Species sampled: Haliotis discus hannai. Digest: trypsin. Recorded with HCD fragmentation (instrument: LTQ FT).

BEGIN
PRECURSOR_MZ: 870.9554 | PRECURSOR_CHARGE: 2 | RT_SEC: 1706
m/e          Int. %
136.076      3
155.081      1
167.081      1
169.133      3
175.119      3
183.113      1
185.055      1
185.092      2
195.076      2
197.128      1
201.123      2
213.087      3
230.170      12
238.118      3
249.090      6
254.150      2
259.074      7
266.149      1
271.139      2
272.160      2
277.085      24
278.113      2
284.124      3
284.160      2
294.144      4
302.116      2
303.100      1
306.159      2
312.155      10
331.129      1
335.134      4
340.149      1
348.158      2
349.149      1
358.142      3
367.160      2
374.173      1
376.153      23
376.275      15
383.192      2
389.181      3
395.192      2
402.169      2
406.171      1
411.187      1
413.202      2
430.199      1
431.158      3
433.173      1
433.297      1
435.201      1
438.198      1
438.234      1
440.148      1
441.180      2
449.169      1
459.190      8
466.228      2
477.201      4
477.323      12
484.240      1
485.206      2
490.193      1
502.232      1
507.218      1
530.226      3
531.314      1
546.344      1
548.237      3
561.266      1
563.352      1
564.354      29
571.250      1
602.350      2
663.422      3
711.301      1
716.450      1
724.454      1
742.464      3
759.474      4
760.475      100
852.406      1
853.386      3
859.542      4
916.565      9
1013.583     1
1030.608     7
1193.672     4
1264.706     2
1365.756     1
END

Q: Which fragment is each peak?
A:
m/z 376.275: y1 +K(tmt)
m/z 477.323: y2 +T
m/z 564.354: y3 +S
m/z 663.422: y4 +V
m/z 760.475: y5 +P
m/z 859.542: y6 +V
m/z 916.565: y7 +G
m/z 1030.608: y8 +N
m/z 1193.672: y9 +Y
m/z 1264.706: y10 +A
m/z 1365.756: y11 +T
m/z 277.085: b2 +M(ox)E
m/z 376.153: b3 +V
m/z 477.201: b4 +T
m/z 548.237: b5 +A
m/z 711.301: b6 +Y
m/z 546.344: y3-H2O
m/z 742.464: y5-H2O
m/z 1013.583: y8-NH3
m/z 213.087: b2-CH4SO
m/z 259.074: b2-H2O
m/z 312.155: b3-CH4SO
m/z 358.142: b3-H2O
m/z 413.202: b4-CH4SO
m/z 459.190: b4-H2O
m/z 484.240: b5-CH4SO
m/z 530.226: b5-H2O
m/z 249.090: a2
m/z 348.158: a3
m/z 169.133: internal VP-CO
m/z 183.113: internal VT-H2O
m/z 197.128: internal VP
m/z 201.123: internal VT
m/z 254.150: internal GVP
m/z 266.149: internal PVS-H2O
m/z 271.139: internal NGV
m/z 272.160: internal VTA
m/z 278.113: internal YN
m/z 284.160: internal PVS
m/z 335.134: internal YNG
m/z 349.149: internal AYN
m/z 406.171: internal AYNG
m/z 136.076: imm Y
m/z 230.170: tag ion

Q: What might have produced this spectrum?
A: M(ox)EVTAYNGVPVSTK(tmt)
Assignment confidence: 0.99